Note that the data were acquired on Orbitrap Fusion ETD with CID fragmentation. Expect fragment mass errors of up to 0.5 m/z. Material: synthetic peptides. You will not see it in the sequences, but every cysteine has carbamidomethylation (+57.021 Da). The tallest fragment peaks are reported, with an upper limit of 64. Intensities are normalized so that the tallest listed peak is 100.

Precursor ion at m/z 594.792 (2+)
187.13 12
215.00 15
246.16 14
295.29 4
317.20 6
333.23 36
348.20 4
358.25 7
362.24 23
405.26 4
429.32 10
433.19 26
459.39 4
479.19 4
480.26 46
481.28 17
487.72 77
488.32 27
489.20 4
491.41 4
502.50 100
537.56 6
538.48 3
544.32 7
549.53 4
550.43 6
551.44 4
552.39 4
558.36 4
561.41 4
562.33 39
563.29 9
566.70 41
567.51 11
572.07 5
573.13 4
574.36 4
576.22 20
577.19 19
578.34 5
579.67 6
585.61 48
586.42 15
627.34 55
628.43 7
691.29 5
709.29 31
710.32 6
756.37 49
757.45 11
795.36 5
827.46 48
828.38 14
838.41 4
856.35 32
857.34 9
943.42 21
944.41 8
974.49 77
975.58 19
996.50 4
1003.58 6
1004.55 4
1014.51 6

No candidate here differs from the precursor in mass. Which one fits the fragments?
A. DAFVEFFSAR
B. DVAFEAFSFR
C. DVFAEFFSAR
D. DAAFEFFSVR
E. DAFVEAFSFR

Choice C, DVFAEFFSAR. b and y ions with a match: 13 for A, 9 for B, 17 for C, 5 for D and 7 for E.

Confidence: 99%
Assignments:
487.72  y8^2
974.49  y8
627.34  y5
756.37  y6
585.61  precursor-18^2
827.46  y7
480.26  y4
562.33  b5
333.23  y3
856.35  b7
709.29  b6
433.19  b4
362.24  b3
943.42  b8
975.58  y8+i
481.28  y4+i
215.00  b2
246.16  y2
828.38  y7+i
187.13  a2
757.45  y6+i
857.34  b7+i
563.29  b5+i
944.41  b8+i
544.32  b5-18
628.43  y5+i
710.32  b6+i
1014.51  b9
691.29  b6-18
996.50  b9-18
838.41  b7-18
405.26  a4